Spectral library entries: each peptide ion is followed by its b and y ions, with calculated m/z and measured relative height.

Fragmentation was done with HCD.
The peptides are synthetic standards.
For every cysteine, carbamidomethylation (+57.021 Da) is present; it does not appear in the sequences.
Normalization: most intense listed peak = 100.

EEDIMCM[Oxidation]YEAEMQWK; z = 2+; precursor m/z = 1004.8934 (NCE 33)
* 147.1128 = 28 "y1"
* 333.1921 = 35 "y2"
* 374.1194 = 100 "b3"
* 461.2507 = 31 "y3"
* 487.2035 = 20 "b4"
* 592.2912 = 26 "y4"
* 792.3709 = 21 "y6"
* 1084.4768 = 38 "y8"
* 1231.5122 = 44 "y9"

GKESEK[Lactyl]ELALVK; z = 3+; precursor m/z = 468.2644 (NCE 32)
* 147.1128 = 100 "y1"
* 180.1363 = 2 "y3++"
* 186.1237 = 29 "b2"
* 215.6548 = 6 "y4++"
* 246.1812 = 36 "y2"
* 272.1969 = 2 "y5++"
* 315.1663 = 15 "b3"
* 359.2653 = 27 "y3"
* 366.1821 = 32 "b6++"
* 402.1983 = 2 "b4"
* 430.3024 = 53 "y4"
* 430.7034 = 4 "b7++"
* 436.7762 = 9 "y7++"
* 531.2409 = 18 "b5"
* 543.3865 = 50 "y5"
* 628.8403 = 3 "b11++"
* 672.4291 = 59 "y6"
* 673.3823 = 1 "y11++"
* 731.3570 = 20 "b6"
* 860.3996 = 9 "b7"
* 872.5452 = 3 "y7"
* 973.4836 = 1 "b8"
* 1044.5208 = 2 "b9"
* 1157.6049 = 2 "b10"

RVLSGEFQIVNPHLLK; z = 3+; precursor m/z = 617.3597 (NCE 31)
* 147.1128 = 95 "y1"
* 187.1441 = 35 "y3++"
* 257.1608 = 5 "b5++"
* 260.1969 = 68 "y2"
* 321.6821 = 8 "b6++"
* 373.2809 = 8 "y3"
* 395.2163 = 39 "b7++"
* 410.7556 = 6 "y7++"
* 456.2929 = 4 "b4"
* 459.2456 = 24 "b8++"
* 510.3398 = 18 "y4"
* 513.3143 = 20 "b5"
* 531.3269 = 14 "y9++"
* 607.3926 = 31 "y5"
* 622.3433 = 25 "b11++"
* 642.3569 = 100 "b6"
* 721.4355 = 25 "y6"
* 739.3992 = 10 "b13++"
* 789.4254 = 38 "b7"
* 820.5040 = 42 "y7"
* 917.4839 = 34 "b8"
* 933.5880 = 20 "y8"
* 1030.5680 = 8 "b9"
* 1061.6466 = 17 "y9"
* 1129.6365 = 4 "b10"
* 1243.6793 = 3 "b11"

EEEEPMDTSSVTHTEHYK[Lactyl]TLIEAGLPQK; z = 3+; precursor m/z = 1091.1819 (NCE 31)
* 147.1128 = 9 "y1"
* 259.0925 = 74 "b2"
* 275.1714 = 4 "y2"
* 372.2242 = 100 "y3"
* 388.1351 = 35 "b3"
* 485.3082 = 8 "y4"
* 517.1777 = 15 "b4"
* 542.3297 = 12 "y5"
* 613.3668 = 12 "y6"
* 716.9059 = 3 "y12++"
* 742.4094 = 12 "y7"
* 745.2709 = 3 "b6"
* 785.4354 = 11 "y13++"
* 849.9567 = 2 "y14++"
* 855.4935 = 8 "y8"
* 860.2979 = 4 "b7"
* 900.4805 = 9 "y15++"
* 920.3705 = 1 "b16++"
* 961.3455 = 5 "b8"
* 968.5775 = 6 "y9"
* 969.0100 = 3 "y16++"
* 1001.9022 = 2 "b17++"
* 1019.5338 = 5 "y17++"
* 1048.3776 = 1 "b9"
* 1069.0680 = 3 "y18++"
* 1069.6252 = 9 "y10"
* 1112.5841 = 14 "y19++"
* 1156.1001 = 13 "y20++"
* 1206.6239 = 12 "y21++"
* 1209.0261 = 5 "b20++"
* 1264.1373 = 17 "y22++"
* 1265.5681 = 2 "b21++"
* 1269.7413 = 4 "y11"
* 1329.6576 = 17 "y23++"
* 1330.0895 = 2 "b22++"
* 1365.6080 = 3 "b23++"
* 1378.1840 = 83 "y24++"
* 1394.1188 = 1 "b24++"
* 1432.8046 = 3 "y12"
* 1442.7053 = 2 "y25++"
* 1472.5846 = 2 "b13"
* 1507.2266 = 1 "y26++"
* 1563.2164 = 1 "b27++"
* 1569.8635 = 3 "y13"
* 1698.9061 = 1 "y14"
* 1799.9537 = 1 "y15"